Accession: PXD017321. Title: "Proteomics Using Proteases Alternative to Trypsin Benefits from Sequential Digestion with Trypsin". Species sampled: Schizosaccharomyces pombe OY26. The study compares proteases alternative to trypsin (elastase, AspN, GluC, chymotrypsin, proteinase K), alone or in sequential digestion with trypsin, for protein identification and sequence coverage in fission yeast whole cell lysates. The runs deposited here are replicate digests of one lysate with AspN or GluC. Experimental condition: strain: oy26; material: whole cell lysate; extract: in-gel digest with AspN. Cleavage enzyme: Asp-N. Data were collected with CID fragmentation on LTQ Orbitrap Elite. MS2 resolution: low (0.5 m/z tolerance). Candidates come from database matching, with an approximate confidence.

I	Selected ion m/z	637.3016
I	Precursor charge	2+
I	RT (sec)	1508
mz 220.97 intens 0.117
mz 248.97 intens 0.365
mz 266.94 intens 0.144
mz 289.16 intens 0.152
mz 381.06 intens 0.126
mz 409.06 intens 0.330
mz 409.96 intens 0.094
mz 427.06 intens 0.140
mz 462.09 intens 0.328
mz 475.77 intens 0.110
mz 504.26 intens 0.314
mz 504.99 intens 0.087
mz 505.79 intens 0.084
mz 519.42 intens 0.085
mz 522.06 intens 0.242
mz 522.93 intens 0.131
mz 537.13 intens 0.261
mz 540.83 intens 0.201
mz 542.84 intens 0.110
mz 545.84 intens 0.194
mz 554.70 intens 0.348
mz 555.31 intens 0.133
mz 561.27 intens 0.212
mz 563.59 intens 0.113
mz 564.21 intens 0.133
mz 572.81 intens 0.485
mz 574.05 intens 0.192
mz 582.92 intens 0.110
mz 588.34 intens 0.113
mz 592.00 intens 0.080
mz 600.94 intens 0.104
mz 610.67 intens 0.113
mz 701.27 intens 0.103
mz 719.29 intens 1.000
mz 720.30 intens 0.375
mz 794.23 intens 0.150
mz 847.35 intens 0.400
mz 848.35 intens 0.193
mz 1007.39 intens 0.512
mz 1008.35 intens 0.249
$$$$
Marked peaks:
| m/z | ion |
|---|---|
| 462.09 | y4+ |
| 561.27 | y5+ |
| 719.29 | y7+ |
| 847.35 | y8+ |
| 1007.39 | y9+ |
| 504.26 | y9++ |
| 572.81 | y10++ |
| 266.94 | b2+ |
| 427.06 | b3+ |
| 701.27 | y7-H2O+ |
| 248.97 | b2-H2O+ |
| 409.06 | b3-H2O+ |
| 537.13 | b4-H2O+ |
| 794.23 | b7-H2O+ |
| 409.96 | b3-H2O+ isotope |
| 720.30 | y7+ isotope |
| 848.35 | y8+ isotope |
| 1008.35 | y9+ isotope |
Peptide call: EHC[Carbamidomethyl]KSAVRSAE
Confidence: 0.99
Mass error: +0.4 ppm
Intensity explained: 65%
Bonds covered: 6 of 10
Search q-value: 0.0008
Source protein: Meiotically up-regulated gene 64 protein (mug64, Q10253)
Measured neutral mass: 1272.589 Da
Order not fixed by the main ion series: S5-A6, R8-E11